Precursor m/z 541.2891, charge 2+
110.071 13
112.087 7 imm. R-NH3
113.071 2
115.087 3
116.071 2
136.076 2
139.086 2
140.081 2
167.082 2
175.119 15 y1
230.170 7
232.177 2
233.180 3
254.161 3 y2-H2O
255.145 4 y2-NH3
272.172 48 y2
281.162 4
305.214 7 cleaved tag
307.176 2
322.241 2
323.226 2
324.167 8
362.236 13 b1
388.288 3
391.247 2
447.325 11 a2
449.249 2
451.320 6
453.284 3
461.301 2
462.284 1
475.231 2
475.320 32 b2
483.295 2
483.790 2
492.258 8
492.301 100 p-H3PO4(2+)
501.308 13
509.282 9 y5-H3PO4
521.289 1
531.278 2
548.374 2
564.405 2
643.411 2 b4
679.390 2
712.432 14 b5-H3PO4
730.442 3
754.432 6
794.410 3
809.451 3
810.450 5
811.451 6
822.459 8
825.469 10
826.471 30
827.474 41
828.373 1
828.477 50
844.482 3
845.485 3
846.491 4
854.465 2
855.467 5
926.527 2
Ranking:
* [TMTpro]-GIPAS[Phospho]PR: firm, 98%
Mods: a TMTpro tag on the N-terminus and phosphorylation on S5
Molecular formula: C38[13C]7H78N11[15N]2O15P
Share of listed intensity explained: 47%
Bond coverage: 5 of 6
Protein match: Inositol-trisphosphate 3-kinase B (ITPKB, P27987)
Protein positions: 260-266
Precursor neutral mass: 1080.564 Da

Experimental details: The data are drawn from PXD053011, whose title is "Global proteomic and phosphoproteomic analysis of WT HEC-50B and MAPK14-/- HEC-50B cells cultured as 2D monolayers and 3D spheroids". Derived from Homo sapiens. Recorded for this sample: strain: HEC-50B; material: cells; time: 12 days culture; extract: phosphopeptides (Fe-NTA enrichment); mixed conditions: wild type and MAPK14 knockout, 2D monolayer and 3D spheroid; fraction: 4. Enzymatic digestion was performed using trypsin. Instrument used: Orbitrap Exploris 480. Fragmentation used: HCD.